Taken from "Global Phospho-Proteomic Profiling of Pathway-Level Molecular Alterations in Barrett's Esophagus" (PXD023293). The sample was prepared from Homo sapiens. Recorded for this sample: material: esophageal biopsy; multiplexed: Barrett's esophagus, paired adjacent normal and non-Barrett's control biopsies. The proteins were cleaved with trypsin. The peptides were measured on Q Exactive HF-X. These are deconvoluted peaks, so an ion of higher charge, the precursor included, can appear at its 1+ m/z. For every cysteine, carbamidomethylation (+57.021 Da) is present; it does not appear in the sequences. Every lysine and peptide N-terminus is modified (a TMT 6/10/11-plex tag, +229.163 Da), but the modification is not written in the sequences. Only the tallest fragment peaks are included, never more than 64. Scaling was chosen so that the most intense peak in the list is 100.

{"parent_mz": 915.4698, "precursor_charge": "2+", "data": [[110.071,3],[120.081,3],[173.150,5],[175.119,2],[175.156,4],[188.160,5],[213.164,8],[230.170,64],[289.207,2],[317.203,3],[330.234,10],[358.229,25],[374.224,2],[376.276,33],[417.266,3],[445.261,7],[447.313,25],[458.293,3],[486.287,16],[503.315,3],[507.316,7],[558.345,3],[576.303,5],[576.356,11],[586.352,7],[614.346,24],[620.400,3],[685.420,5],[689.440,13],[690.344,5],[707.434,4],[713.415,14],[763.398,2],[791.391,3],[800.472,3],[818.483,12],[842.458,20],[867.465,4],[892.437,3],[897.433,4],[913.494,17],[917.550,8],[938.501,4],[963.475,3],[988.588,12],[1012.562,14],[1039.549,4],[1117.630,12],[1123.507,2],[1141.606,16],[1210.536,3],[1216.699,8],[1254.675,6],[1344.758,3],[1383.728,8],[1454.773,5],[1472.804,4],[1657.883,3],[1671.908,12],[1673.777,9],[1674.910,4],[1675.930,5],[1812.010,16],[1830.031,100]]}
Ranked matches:
  SGAMNTTACSLMK, 99%
Elemental formula: C69[13C]8H134N18[15N]2O24S3 | Error: -0.0 ppm | Explained intensity: 25% | Cleavages seen: 12 of 12 | Taxon: Homo sapiens | Peptide ends: one end was not made by the enzyme | Residues the ladder does not order: none
Assignments: whole tag at 230.170 | a1 at 289.207 | b1 at 317.203 | b2 at 374.224 | y1 at 376.276 | a3 at 417.266 | b3 at 445.261 | y2 at 507.316 | b4 at 576.303 | y3 at 620.400 | b5 at 690.344 | y4 at 707.434 | a6 at 763.398 | b6 at 791.391 | y5 at 867.465 | b7 at 892.437 | y6 at 938.501 | b8 at 963.475 | y7 at 1039.549 | b9 at 1123.507 | b10 at 1210.536